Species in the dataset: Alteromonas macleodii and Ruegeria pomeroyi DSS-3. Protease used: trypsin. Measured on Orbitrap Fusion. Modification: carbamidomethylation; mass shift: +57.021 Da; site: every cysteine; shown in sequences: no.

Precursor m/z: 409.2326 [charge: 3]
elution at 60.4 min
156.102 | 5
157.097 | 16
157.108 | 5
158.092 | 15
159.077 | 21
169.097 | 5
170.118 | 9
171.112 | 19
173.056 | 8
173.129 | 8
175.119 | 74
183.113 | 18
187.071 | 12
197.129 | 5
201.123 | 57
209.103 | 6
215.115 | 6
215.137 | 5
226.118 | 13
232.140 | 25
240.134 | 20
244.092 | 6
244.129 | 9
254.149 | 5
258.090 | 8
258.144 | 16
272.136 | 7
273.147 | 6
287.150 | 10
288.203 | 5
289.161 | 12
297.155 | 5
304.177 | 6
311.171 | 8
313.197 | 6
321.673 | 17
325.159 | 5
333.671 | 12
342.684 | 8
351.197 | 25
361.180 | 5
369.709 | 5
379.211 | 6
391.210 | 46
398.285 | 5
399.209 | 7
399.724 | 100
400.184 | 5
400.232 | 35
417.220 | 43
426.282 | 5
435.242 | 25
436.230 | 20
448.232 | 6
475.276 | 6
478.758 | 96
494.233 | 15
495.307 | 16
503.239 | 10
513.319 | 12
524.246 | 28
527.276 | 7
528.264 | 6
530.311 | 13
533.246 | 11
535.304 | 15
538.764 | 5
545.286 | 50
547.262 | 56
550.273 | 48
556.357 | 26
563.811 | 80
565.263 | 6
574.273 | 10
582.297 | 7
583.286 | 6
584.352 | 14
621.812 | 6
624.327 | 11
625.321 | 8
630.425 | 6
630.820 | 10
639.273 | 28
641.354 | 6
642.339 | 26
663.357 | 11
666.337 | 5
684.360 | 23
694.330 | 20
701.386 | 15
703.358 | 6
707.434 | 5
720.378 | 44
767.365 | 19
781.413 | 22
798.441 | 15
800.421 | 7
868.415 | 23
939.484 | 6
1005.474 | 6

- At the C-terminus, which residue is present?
  The residue is arginine (R).

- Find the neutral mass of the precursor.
  1224.676 Da, i.e. (m/z − 1.00728) × 3.

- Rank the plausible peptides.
  VGISAPPCLRR
How sure: 0.98
Other possibilities: none in contention

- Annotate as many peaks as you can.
  399.72 y6++ | 478.76 y8++ | 563.81 y10++ | 175.12 y1 | 391.21 y6-NH3++ | 435.24 y7++ | 351.20 y5++ | 684.36 y5-NH3 | 781.41 y6-NH3 | 240.13 internal-GIS-H2O | 258.14 internal-GIS | 157.10 b2 | 535.30 y9++ | 701.39 y5 | 798.44 y6 | 158.09 y1-NH3 | 624.33 internal-PPCLR | 342.68 y5-NH3++ | 527.28 internal-PCLR | 939.48 y8-NH3 | 157.11 y1-H2O
Further peaks fit a co-eluting peptide: ADLGDADKIAAHTKDYEGR [z=5] - 187.07 b2 | 232.14 y2 | 361.18 y3 | 524.25 y4 | 639.27 y5 | 767.37 y6 | 868.42 y7 | 1005.47 y8